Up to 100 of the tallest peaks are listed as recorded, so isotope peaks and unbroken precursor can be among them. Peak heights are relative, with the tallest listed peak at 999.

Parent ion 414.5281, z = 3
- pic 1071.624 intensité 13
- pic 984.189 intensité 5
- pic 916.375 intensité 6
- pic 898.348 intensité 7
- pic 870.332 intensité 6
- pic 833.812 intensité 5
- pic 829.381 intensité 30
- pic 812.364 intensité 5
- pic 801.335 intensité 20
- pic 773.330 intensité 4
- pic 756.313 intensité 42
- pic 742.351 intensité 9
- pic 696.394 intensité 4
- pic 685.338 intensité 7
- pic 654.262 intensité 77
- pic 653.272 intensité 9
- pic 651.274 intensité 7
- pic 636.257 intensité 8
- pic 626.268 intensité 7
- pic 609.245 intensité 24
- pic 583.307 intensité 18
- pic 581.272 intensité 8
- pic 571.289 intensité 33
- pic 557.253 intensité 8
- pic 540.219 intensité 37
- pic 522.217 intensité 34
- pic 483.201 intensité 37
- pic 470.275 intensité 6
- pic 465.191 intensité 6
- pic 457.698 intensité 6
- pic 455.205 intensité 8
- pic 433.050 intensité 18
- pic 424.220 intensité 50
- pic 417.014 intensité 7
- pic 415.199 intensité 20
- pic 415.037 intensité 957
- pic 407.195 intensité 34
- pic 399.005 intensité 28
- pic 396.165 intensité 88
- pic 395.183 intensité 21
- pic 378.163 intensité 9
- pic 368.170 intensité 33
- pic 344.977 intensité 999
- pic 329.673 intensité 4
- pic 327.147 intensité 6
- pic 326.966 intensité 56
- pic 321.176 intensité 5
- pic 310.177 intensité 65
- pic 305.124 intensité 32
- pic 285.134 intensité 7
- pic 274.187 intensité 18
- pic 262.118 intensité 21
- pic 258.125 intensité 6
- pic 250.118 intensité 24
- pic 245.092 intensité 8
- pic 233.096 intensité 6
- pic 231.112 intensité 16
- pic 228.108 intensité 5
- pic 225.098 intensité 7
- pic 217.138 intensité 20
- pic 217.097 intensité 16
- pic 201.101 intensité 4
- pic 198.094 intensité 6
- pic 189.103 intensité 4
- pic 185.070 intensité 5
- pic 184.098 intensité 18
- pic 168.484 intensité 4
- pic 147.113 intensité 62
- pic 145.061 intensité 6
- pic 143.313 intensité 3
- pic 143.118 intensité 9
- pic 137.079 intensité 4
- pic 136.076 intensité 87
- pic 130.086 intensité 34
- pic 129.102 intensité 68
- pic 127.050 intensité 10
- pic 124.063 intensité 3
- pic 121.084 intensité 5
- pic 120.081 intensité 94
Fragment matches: imm(F) = 120.081, b3-NH3 = 396.165, imm(Y) = 136.076, b6-NH3 = 654.262, y1-H2O = 129.102, y2 = 310.177, y1 = 147.113, y3 = 424.220, b5-NH3 = 540.219, b4-NH3 = 483.201, y1-NH3 = 130.086, y3-NH3 = 407.195, y4 = 571.289, y7 = 829.381, b3-H2O = 395.183, b7-NH3 = 801.335, y6 = 742.351, y5 = 685.338, b3-H2O(2+) = 198.094, b6-H2O(2+) = 327.147, b2-H2O = 258.125, b8-H2O(2+) = 457.698, y7-NH3 = 812.364, imm(F) iso1 = 121.084, imm(Y) iso1 = 137.079
Likeliest peptide: QFHSGNFNYK (prob. 0.99)
Modifications: none; Elemental formula: C57H76N16O16; Monoisotopic mass: 1240.5625 Da; Error: -0.0 ppm; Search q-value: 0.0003; Protein: DNA replication licensing factor MCM5 (LOC113498723, A0A7E5W215); Protein positions: 41-50

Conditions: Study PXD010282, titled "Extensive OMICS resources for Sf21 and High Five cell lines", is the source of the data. Species in the dataset: Spodoptera frugiperda and Trichoplusia ni. The sample: strain: High Five; material: cells; extract: tryptic peptides, high pH reversed-phase prefractionated; method: MaxQuant Andromeda peak list, HCD FTMS. The protease here was trypsin. Fragment peaks have been charge-reduced to 1+ wherever their charge could be determined.